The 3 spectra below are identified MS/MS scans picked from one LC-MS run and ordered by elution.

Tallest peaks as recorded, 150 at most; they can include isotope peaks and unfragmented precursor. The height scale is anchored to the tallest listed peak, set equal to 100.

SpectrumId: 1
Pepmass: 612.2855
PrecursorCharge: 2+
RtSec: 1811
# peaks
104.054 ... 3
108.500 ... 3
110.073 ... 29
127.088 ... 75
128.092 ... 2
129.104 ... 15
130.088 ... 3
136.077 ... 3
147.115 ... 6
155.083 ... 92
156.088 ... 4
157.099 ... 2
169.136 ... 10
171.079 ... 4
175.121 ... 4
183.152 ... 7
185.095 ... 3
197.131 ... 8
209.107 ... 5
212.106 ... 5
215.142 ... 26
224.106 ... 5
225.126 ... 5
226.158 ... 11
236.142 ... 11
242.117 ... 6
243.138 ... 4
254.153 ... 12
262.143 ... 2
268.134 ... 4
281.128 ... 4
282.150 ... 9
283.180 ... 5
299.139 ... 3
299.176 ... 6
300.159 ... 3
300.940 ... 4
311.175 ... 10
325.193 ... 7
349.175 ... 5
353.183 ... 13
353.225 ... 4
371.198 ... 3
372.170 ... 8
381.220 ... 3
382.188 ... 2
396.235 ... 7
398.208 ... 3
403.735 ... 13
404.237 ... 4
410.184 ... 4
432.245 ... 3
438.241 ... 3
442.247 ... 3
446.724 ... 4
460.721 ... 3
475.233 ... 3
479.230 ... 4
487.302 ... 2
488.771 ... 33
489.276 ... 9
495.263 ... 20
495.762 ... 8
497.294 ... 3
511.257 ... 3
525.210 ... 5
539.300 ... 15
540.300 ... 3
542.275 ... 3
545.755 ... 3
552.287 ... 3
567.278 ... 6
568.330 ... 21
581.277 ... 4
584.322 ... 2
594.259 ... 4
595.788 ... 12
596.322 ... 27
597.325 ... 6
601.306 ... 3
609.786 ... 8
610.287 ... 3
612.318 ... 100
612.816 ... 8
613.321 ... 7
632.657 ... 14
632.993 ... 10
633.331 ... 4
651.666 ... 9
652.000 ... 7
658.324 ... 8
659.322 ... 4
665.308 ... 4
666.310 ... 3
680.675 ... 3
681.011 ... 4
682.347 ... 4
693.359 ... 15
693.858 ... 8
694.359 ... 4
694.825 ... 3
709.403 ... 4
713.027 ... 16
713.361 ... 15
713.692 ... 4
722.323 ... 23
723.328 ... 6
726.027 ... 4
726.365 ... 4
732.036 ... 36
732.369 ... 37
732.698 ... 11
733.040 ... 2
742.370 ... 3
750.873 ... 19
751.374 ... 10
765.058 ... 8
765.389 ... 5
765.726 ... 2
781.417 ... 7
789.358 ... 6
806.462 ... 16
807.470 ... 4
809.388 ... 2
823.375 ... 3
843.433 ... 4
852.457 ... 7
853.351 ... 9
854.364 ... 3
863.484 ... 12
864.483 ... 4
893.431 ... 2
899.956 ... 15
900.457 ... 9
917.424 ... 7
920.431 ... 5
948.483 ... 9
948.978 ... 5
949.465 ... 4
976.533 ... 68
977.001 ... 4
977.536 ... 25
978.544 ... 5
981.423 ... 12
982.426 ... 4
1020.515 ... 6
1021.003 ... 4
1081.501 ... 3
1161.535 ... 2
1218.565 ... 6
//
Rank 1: EIGAMGADNM[Oxidation]AK, 90%
Modified residues: oxidation on M10
Chemical formula: C48H82N14O19S2
Calculated monoisotopic mass: 1222.5322 Da
Assignments:
- imm M, 104.054
- y1-H2O, 129.104
- y1-NH3, 130.088
- y1, 147.115
- a2, 215.142
- b2-H2O, 225.126
- b2, 243.138
- b3-H2O, 282.150
- b3, 300.159
- b4-H2O, 353.183
- b4, 371.198
- y4, 479.230
- y5, 594.259
- y7-CH4SO, 658.324
- y7-CH4SO M+1, 659.322
- y6, 665.308
- y6 M+1, 666.310
- y7, 722.323
- y7 M+1, 723.328
- y8, 853.351
- y10-CH4SO, 917.424
- y10, 981.423
- y10 M+1, 982.426

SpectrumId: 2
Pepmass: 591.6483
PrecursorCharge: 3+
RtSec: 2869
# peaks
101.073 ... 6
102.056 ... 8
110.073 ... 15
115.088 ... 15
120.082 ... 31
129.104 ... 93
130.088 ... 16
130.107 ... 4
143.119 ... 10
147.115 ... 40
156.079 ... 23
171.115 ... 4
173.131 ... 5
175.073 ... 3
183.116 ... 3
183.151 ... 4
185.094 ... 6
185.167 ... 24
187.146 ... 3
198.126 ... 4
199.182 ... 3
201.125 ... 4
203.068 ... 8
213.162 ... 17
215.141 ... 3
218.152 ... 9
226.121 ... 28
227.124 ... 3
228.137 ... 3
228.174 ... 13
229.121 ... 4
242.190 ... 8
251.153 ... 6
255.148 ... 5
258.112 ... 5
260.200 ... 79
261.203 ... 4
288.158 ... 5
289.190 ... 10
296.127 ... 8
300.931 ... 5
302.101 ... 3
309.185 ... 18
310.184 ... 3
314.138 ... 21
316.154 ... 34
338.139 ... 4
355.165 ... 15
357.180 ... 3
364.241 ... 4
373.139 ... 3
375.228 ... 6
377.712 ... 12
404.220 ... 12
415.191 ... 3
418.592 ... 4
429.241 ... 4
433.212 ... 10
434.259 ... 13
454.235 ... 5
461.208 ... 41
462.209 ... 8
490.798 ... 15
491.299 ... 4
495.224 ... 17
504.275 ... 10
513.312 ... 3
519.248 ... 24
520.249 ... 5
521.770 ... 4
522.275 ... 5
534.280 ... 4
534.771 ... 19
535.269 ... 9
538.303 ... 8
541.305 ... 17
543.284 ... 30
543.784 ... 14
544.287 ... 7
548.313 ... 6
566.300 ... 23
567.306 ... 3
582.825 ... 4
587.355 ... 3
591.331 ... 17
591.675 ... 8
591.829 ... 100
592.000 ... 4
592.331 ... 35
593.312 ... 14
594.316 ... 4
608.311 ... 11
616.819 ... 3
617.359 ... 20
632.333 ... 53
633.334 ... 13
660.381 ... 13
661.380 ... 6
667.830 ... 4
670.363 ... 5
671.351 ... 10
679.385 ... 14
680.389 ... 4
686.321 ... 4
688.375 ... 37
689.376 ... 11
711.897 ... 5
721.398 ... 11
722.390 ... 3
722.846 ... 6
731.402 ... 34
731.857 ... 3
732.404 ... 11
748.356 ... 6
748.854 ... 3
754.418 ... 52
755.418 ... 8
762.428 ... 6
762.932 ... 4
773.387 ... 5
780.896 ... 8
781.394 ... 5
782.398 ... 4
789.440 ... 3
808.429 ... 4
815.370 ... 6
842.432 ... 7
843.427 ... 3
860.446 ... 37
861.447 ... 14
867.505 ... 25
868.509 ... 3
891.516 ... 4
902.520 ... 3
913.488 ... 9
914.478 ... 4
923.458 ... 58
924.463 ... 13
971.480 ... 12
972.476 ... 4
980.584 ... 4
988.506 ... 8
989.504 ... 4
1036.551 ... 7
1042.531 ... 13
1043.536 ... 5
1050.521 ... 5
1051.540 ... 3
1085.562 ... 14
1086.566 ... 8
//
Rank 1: KVPSEFPQEVLDDAAK, 99%
Modified residues: none
Chemical formula: C79H125N19O27
Calculated monoisotopic mass: 1771.8992 Da
Assignments:
- imm Q, 101.073
- imm E, 102.056
- imm F, 120.082
- y1-H2O, 129.104
- y1-NH3, 130.088
- y1-H2O M+1, 130.107
- y1, 147.115
- y2-NH3, 201.125
- y2, 218.152
- b2, 228.174
- DAA internal, 258.112
- y3, 289.190
- PSE-H2O internal, 296.127
- DDA internal, 302.101
- PSE internal, 314.138
- PQE internal, 355.165
- QEV internal, 357.180
- DDAA internal, 373.139
- y4, 404.220
- LDDA internal, 415.191
- PQEV internal, 454.235
- PSEF internal, 461.208
- PSEF internal M+1, 462.209
- a5, 513.312
- y5, 519.248
- y5 M+1, 520.249
- b9++, 521.770
- b9++ M+1, 522.275
- y10-H2O++, 534.280
- y10-NH3++, 534.771
- y10-NH3++ M+1, 535.269
- b5, 541.305
- y10++, 543.284
- y10++ M+1, 543.784
- y10++ M+2, 544.287
- y11-NH3++, 608.311
- y11++, 616.819
- y6, 632.333
- y6 M+1, 633.334
- a6, 660.381
- a6 M+1, 661.380
- b6-H2O, 670.363
- b6-NH3, 671.351
- PSEFPQ internal, 686.321
- b6, 688.375
- b6 M+1, 689.376
- y7, 731.402
- y7 M+1, 732.404
- y14++, 773.387
- y8-H2O, 842.432
- y8, 860.446
- y8 M+1, 861.447
- b8, 913.488
- y9-NH3, 971.480
- y9-NH3 M+1, 972.476
- y9, 988.506
- y9 M+1, 989.504
- b9, 1042.531
- b9 M+1, 1043.536
- y10, 1085.562
- y10 M+1, 1086.566

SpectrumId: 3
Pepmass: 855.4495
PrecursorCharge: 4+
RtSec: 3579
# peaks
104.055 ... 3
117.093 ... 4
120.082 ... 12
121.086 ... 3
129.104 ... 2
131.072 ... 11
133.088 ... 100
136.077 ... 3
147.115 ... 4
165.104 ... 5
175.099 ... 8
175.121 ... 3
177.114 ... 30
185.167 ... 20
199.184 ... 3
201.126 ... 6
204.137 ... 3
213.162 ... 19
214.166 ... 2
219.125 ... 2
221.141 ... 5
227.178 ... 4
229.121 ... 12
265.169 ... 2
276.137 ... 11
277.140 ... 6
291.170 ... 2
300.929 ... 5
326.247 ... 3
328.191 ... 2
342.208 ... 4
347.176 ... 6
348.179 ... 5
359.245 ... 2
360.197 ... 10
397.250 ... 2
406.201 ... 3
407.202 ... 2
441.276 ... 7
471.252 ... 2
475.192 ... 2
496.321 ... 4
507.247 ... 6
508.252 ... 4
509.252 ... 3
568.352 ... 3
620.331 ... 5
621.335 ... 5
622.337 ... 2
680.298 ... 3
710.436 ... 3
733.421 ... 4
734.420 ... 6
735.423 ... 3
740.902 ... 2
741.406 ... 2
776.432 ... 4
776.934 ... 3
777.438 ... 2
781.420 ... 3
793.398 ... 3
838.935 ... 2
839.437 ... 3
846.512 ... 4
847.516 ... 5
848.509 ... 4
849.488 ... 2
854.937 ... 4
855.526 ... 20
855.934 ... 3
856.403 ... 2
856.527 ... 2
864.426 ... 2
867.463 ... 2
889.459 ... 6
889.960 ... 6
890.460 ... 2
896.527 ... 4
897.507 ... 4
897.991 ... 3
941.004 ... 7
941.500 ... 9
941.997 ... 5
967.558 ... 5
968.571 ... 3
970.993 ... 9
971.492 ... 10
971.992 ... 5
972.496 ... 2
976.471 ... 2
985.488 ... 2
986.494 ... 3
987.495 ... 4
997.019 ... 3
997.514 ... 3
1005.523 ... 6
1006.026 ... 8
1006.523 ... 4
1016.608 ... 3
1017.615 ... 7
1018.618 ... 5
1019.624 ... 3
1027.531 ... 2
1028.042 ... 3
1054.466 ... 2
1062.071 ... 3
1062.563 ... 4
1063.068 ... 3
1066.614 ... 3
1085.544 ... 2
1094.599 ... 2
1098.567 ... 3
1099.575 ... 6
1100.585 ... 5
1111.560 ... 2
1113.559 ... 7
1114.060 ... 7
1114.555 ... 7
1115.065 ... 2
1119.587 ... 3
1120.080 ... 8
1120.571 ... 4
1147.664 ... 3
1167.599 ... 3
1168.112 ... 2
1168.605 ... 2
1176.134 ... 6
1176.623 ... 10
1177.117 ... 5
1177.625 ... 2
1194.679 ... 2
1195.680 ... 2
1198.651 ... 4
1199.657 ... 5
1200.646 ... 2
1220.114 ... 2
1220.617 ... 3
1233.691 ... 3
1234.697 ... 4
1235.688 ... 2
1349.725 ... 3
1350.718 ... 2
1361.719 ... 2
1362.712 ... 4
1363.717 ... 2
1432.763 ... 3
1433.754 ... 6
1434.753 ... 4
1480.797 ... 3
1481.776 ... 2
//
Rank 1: ILVNQPDSIGGVGDIYTDAMRPSLTLGTGSWGK, 90%
Modified residues: none
Chemical formula: C150H240N40O49S
Calculated monoisotopic mass: 3417.7239 Da
Assignments:
- imm M, 104.055
- y1-H2O, 129.104
- imm Y, 136.077
- y1, 147.115
- a2, 199.184
- y2, 204.137
- b2, 227.178
- b3, 326.247
- b5, 568.352
- y15++, 781.420
- y16++, 838.935
- y16++ M+1, 839.437
- b8, 867.463
- y17++, 889.459
- y17++ M+1, 889.960
- y17++ M+2, 890.460
- y18++, 970.993
- y18++ M+1, 971.492
- y18++ M+2, 971.992
- y18++ M+3, 972.496
- y19++, 1027.531
- b11, 1094.599
- y21++, 1113.559
- y21++ M+1, 1114.060
- y21++ M+2, 1114.555
- y21++ M+3, 1115.065
- y24++, 1220.114
- y24++ M+1, 1220.617
Another precursor seems to contribute: LDMDSEGLLLLTDSGK (2+), giving b2 229.121, y3 291.170, y4 406.201, b4 475.192, y5 507.247, y6 620.331, y7 733.421, y10 1016.608

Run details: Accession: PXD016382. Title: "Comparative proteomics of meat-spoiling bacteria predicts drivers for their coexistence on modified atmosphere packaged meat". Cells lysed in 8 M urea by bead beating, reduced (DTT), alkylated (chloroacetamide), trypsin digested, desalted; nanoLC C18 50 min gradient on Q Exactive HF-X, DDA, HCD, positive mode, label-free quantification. The sample: material: bacterial cells; medium: meat simulation medium; time: exponential growth phase. The digest was prepared with trypsin. MS2 spectra: HCD, acquired on Q Exactive HF-X.